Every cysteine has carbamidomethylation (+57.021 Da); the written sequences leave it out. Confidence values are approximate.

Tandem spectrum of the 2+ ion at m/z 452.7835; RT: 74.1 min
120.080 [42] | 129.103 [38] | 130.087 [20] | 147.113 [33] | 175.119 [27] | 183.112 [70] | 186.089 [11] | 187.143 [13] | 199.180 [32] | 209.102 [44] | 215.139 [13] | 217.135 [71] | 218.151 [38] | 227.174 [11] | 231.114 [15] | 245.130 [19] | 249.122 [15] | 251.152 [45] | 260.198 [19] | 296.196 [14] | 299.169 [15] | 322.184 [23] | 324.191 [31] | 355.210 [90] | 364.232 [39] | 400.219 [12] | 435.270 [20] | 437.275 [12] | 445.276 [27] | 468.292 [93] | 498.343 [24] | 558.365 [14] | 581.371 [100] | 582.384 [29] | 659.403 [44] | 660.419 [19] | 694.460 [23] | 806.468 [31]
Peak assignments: y1 +K 147.113, y2 +A 218.151, y3 +H 355.210, y4 +L 468.292, y5 +L 581.371, y6 +I 694.460, b3 +[-17.0265]-QVI 324.191, b4 +L 437.275, y1-H2O 129.103, y1-NH3 130.087, a2 183.112, a3 296.196, int. IL-CO 199.180, int. HA 209.102, int. IL 227.174, int. LH 251.152, int. LHA 322.184, int. LLH 364.232, int. LLHA 435.270
Proposed peptide: [-17.0265]-QVILLHAK, secure
Calculated monoisotopic mass: 903.5542 Da
Share of listed intensity explained: 63%
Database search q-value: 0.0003
From protein: Dephospho-CoA kinase domain-containing protein (Dcakd, Q6AY55)
Residues: 188-195
Order not shown by the fragments: Q1-V2

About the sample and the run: The specimen is from Rattus norvegicus. Conditions of this sample: material: neonatal cardiomyocyte and sympathetic neuron co-culture cells; treatment: co-culture with sympathetic stellate neurons. Digest: trypsin. Spectrometer: Q Exactive.